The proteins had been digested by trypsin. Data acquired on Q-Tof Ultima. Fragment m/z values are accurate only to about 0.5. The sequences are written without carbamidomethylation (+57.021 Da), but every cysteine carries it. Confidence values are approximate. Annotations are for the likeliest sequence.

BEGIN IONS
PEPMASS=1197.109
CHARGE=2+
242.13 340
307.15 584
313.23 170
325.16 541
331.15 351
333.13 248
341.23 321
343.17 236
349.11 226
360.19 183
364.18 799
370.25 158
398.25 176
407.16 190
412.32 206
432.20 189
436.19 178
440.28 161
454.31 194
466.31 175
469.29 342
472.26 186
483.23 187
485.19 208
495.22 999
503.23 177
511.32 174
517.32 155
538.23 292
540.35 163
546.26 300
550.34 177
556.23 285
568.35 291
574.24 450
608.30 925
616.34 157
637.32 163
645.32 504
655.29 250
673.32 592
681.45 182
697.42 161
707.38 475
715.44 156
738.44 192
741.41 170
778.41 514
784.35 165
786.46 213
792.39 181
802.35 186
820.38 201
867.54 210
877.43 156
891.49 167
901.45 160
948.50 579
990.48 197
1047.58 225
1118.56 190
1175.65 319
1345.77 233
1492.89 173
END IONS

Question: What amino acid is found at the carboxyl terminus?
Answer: It is lysine (K).

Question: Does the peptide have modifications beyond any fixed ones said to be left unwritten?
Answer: Modifications to report: none.

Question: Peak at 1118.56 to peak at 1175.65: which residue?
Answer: They sit 57.09 apart, and that matches glycine (G) (residue mass 57.02).

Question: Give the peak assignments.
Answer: 307.15 is y2; 364.18 is y3; 495.22 is y4; 608.30 is y5; 645.32 is y13++; 673.32 is y14++; 707.38 is y6; 778.41 is y7; 784.35 is b8-H2O; 802.35 is b8; 891.49 is y8; 901.45 is b9; 948.50 is y9; 1047.58 is y10; 1118.56 is y11; 1175.65 is y12; 1345.77 is y14; 1492.89 is y15

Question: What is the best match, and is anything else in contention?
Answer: VEPGSTCAVFGLGAVGLAVIMGCK (99%)

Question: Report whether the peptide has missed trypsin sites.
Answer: No.

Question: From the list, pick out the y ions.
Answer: y2, y3, y4, y5, y6, y7, y8, y9, y10, y11, y12, y13, y14 and y15.

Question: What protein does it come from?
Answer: Alcohol dehydrogenase class-3 (P79896), residues 191 to 214 (other genes whose proteins hold it: 1).

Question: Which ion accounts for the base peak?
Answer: m/z 495.22 = y4; the last 4 residues (MGCK), charge 1+.